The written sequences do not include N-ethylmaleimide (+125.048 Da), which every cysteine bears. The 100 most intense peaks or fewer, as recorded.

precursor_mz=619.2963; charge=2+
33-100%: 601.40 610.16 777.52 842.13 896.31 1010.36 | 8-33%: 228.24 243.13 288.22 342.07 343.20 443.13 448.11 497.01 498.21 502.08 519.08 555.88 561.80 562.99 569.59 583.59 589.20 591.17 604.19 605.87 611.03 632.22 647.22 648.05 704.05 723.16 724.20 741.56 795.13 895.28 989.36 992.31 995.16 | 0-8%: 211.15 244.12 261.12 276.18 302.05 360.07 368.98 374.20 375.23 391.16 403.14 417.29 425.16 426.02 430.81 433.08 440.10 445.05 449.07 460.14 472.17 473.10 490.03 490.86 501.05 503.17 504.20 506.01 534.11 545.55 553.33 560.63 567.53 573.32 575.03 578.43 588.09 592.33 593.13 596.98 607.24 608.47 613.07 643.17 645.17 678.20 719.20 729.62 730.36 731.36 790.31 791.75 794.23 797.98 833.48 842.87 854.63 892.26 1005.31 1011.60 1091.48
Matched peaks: 448.11 -> y3, 519.08 -> y4, 632.22 -> y5, 795.13 -> y6, 896.31 -> y7, 1010.36 -> y8, 569.59 -> y9²⁺, 342.07 -> b3, 443.13 -> b4, 719.20 -> b6, 790.31 -> b7, 502.08 -> y4-NH3, 992.31 -> y8-H2O, 425.16 -> b4-H2O, 426.02 -> b4-NH3, 589.20 -> b5-NH3, 610.16 -> p-H2O²⁺, 449.07 -> y3 isotope
Putative IDs:
1. VQNTYLAYEH | 99%
Mods: none | Molecular formula: C56H80N14O18 | Precursor mass error: +0.4 ppm | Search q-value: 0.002 | Measured neutral mass: 1236.578 Da | Order taken from the database: Y8-H10

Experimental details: Proteolysis was carried out with trypsin. MS/MS on Orbitrap Fusion Lumos, fragmentation by CID. Fragment tolerance: 0.5 m/z.